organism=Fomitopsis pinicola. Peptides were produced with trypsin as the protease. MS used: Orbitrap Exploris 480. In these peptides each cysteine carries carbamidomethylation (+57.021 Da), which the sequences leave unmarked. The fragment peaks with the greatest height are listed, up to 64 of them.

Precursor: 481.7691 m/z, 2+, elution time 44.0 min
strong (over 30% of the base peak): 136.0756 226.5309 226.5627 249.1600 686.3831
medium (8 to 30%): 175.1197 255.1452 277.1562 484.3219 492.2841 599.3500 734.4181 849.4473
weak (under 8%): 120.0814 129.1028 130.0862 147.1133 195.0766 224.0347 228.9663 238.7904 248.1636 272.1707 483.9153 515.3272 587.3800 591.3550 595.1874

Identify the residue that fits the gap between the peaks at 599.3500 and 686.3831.
gap=87.0331; residue=serine (S); residue mass=87.0320

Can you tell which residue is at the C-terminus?
Arginine (R).

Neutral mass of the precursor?
961.524 Da. Working: subtract the proton mass 1.00728 from the m/z, then multiply by 2.

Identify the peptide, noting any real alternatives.
LYSDIVPR
Conf.: confident

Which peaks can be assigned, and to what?
136.0756,imm Y
175.1197,y1
249.1600,a2
255.1452,y2-NH3
272.1707,y2
277.1562,b2
484.3219,y4
599.3500,y5
686.3831,y6
849.4473,y7

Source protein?
Peptidyl-prolyl cis-trans isomerase D (FOMPIDRAFT_161848, S8EJ09, Fomitopsis schrenkii), residues 26 to 33.

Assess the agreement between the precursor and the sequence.
With a calculated m/z of 481.7689, the error comes to +0.4 ppm.